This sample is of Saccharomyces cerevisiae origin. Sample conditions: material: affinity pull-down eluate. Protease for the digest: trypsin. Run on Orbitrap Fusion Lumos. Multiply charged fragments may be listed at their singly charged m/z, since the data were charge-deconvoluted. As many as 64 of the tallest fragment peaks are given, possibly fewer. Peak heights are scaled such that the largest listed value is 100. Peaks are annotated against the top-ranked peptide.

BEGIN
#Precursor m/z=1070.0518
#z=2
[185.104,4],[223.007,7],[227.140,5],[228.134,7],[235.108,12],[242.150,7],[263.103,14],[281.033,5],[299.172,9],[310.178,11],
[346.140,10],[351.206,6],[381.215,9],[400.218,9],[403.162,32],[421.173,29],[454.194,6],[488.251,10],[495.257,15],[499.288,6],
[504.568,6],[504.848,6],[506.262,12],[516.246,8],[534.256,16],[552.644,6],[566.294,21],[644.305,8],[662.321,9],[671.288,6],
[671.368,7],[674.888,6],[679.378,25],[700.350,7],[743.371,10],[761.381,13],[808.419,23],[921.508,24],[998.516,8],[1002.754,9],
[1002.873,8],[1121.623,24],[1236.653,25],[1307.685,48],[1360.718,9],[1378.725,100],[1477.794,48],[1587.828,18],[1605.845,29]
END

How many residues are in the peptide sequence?
Number of residues: 20.

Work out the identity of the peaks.
ion	m/z
y2 +YK	310.178
y3 +A	381.215
y4 +N	495.257
y5 +A	566.294
y6 +L	679.378
y7 +E	808.419
y8 +I	921.508
y10 +SL	1121.623
y11 +D	1236.653
y12 +A	1307.685
y13 +A	1378.725
y14 +V	1477.794
y15 +Q	1605.845
b2 +DF	263.103
b4 +TG	421.173
b5 +I	534.256
b6 +Q	662.321
b7 +V	761.381
y13-18	1360.718
y15-18	1587.828
b3-18	346.140
b4-18	403.162
b5-18	516.246
b6-18	644.305
b7-18	743.371
a2	235.108
a5	506.262
internal QV	228.134
internal IQ	242.150
internal GIQ	299.172
internal TGIQ	400.218

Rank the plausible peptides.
{"DFTGIQVAADSLIELANAYK": 0.99}